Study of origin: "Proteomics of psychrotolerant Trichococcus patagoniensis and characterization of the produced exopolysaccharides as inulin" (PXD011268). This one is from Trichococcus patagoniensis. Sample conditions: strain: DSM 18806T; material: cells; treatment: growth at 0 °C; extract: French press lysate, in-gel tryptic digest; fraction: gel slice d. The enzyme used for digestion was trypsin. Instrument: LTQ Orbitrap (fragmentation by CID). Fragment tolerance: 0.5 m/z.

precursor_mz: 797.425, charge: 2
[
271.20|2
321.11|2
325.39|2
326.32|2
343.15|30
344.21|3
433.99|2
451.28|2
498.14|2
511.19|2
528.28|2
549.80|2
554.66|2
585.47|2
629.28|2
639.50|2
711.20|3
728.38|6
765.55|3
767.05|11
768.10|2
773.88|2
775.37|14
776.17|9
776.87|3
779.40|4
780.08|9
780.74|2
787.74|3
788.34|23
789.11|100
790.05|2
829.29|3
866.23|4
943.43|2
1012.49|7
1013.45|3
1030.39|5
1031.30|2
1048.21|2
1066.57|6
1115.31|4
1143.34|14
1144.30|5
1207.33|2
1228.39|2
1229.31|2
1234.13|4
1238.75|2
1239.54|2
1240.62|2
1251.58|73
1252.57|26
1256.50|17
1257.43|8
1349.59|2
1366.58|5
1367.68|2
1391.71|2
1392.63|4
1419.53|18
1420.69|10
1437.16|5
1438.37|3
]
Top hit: RADGQTVTGGSILYR (99%)
Elemental formula: C67H112N22O23
Bonds covered: 11 of 14
Protein: Large ribosomal subunit protein bL27 (rpmA, A0A2T5IR69)
Location: 33-47
Organism: Trichococcus patagoniensis
Residues whose order the peaks leave open: R1-A2, G4-Q5
Annotated peaks: 451.28 [y3]; 866.23 [y8]; 1066.57 [y10]; 1251.58 [y12]; 1366.58 [y13]; 343.15 [b3]; 528.28 [b5]; 629.28 [b6]; 728.38 [b7]; 829.29 [b8]; 943.43 [b10]; 1030.39 [b11]; 1143.34 [b12]; 1256.50 [b13]; 1419.53 [b14]; 511.19 [b5-NH3]; 711.20 [b7-NH3]; 1012.49 [b11-H2O]; 1391.71 [a14]; 788.34 [parent-H2O^2]; 1031.30 [b11 13C]; 1144.30 [b12 13C]; 1252.57 [y12 13C]; 1257.43 [b13 13C]; 1367.68 [y13 13C]; 1420.69 [b14 13C]